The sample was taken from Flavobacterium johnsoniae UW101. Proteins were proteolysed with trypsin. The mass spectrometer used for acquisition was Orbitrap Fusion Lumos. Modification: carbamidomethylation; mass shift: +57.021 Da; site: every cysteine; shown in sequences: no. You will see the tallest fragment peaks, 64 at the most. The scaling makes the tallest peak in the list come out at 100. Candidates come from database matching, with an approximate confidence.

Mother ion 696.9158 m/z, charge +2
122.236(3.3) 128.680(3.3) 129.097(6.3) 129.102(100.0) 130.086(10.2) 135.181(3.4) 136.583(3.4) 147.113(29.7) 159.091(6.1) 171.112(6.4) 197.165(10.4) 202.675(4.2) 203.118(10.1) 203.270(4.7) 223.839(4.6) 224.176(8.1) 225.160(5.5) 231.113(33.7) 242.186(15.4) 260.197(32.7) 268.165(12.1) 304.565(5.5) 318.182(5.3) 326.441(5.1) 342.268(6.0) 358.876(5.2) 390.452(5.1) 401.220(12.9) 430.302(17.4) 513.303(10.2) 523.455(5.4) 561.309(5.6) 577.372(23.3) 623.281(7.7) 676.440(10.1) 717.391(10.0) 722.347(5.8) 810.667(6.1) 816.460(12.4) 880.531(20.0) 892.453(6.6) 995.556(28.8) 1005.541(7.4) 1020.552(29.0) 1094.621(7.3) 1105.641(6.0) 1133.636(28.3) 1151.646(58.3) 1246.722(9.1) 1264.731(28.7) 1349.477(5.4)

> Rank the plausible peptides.
KLGVDGFVFGILK
How sure: 99%
Alternatives: none

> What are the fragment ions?
y1 = 147.113, y2 = 260.197, y4 = 430.302, y5 = 577.372, y6 = 676.440, y8 = 880.531, y9 = 995.556, y10 = 1094.621, y11 = 1151.646, y12 = 1264.731, b2 = 242.186, b5 = 513.303, b7 = 717.391, b8 = 816.460, b10 = 1020.552, b11 = 1133.636, b12 = 1246.722, y1-H2O = 129.102, y1-NH3 = 130.086, b2-H2O = 224.176, b2-NH3 = 225.160, a11 = 1105.641, int. LG = 171.112, int. FGI = 318.182

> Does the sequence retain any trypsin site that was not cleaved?
1, located after K1.

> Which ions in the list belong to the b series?
b2, b5, b7, b8, b10, b11 and b12.

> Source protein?
PF03932 family protein CutC (cutC, A5FNC3), residues 86 to 98.